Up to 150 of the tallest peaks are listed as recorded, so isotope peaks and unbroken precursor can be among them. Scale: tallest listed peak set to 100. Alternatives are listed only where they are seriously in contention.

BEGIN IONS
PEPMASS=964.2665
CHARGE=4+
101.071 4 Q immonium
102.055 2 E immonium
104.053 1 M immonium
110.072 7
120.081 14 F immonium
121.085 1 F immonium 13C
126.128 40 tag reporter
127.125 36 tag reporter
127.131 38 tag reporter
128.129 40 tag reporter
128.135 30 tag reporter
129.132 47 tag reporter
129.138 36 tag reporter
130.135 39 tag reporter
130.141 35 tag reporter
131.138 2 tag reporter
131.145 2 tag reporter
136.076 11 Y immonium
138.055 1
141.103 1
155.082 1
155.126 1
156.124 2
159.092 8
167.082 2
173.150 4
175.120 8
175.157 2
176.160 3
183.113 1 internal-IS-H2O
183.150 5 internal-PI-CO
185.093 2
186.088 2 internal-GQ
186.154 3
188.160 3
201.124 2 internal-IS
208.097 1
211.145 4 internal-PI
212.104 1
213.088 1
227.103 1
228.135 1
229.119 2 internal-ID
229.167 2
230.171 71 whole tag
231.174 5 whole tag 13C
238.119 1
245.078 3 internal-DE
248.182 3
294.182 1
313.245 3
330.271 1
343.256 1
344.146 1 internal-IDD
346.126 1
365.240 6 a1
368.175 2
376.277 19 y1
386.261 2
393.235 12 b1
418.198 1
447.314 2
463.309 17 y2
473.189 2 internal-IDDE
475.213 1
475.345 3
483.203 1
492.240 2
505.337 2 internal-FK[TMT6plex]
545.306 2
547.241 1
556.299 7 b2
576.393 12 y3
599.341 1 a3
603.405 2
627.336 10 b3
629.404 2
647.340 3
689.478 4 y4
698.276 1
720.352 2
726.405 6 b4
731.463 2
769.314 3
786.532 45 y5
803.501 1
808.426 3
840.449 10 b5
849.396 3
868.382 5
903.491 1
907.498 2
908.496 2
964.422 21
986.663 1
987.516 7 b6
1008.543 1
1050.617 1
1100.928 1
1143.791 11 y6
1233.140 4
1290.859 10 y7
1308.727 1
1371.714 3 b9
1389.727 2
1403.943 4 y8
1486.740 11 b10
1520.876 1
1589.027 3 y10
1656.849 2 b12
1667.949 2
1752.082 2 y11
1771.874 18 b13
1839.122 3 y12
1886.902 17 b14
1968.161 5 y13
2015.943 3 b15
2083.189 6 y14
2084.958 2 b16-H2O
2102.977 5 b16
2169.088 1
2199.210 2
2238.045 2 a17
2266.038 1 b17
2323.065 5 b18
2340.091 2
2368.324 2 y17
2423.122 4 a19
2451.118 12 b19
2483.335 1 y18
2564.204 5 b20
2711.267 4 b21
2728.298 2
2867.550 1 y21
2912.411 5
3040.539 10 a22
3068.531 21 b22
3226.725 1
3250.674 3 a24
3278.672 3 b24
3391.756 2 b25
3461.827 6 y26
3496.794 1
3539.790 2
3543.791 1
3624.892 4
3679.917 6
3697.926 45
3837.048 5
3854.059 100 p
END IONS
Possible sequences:
* [TMT6plex]-YYAVNFPMRDGIDDESYGQIFK[TMT6plex]PIISK[TMT6plex] [99%]
PTMs: a TMT 6/10/11-plex tag on the N-terminus, a TMT 6/10/11-plex tag on K22 and a TMT 6/10/11-plex tag on K27
Formula: C170[13C]12H276N37[15N]3O49S
Theoretical neutral mass: 3853.0369 Da
Bond coverage: 23 of 26
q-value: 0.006
Precursor neutral mass: 3853.037 Da

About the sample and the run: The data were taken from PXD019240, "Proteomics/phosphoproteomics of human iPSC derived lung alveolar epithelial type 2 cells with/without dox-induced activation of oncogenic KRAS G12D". Taxonomy: Homo sapiens. Recorded for this sample: strain: iPSC line with NKX2-1 GFP and SFTPC tdTomato reporters; material: iPSC-derived alveolar epithelial type 2 cells; genotype: doxycycline-inducible KRAS G12D in AAVS1; extract: whole proteome; tmt mix: doxycycline vs vehicle. Enzyme used for proteolysis: trypsin. Tandem mass spectra were obtained on Q Exactive HF-X. Peaks come from MaxQuant's processed lists, in which most multiply charged fragments are given as 1+.